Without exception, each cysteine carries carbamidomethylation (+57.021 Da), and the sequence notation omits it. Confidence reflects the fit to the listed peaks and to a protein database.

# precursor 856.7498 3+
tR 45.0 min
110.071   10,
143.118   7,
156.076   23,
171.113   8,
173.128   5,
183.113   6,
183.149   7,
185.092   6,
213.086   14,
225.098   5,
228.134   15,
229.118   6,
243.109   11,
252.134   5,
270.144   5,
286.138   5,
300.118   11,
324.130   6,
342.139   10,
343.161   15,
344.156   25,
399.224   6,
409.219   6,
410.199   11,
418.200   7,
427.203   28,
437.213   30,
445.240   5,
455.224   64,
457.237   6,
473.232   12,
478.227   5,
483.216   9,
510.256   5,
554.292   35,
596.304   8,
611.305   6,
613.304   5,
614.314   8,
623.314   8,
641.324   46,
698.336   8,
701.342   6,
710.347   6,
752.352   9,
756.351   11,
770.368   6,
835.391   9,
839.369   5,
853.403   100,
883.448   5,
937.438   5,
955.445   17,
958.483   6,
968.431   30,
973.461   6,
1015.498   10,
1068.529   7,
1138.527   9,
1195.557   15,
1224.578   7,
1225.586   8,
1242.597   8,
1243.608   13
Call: LGGSGTPGTSGTLSSLGGLDPDSPITSH (prob. 99%)
Modifications: none; Calculated monoisotopic mass: 2567.2351 Da; Species: Homo sapiens; Order not fixed by the main ion series: L1-G2, S4-T6, P7-T12, L13-S14, S15-L16, G18-L19
Peaks accounted for: 853.40 is y8; 455.22 is b6-18; 641.32 is y6; 554.29 is y5; 968.43 is y9; 427.20 is y8^2; 344.16 is y3; 156.08 is y1; 955.45 is b12-18; 228.13 is b3; 343.16 is SGTP internal; 1195.56 is y12; 213.09 is DP internal; 1243.61 is b15-18 13C; 473.23 is b6; 300.12 is PDS internal; 756.35 is y7; 243.11 is y2; 110.07 is imm(H); 1138.53 is y11; 835.39 is y8-18; 1242.60 is b15-18; 698.34 is y14^2; 623.31 is y6-18; 171.11 is b2; 418.20 is y8-18^2; 143.12 is a2; 1068.53 is b13-18; 185.09 is SP internal; 457.24 is y4; 611.31 is PDSPIT internal; 710.35 is b9-18; 399.22 is SPIT internal; 229.12 is LD internal; 973.46 is b12; 225.10 is y2-18; 445.24 is a6; 286.14 is GLD internal; 510.26 is PDSPI internal

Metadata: Sample from Homo sapiens. The spectra were recorded with HCD fragmentation.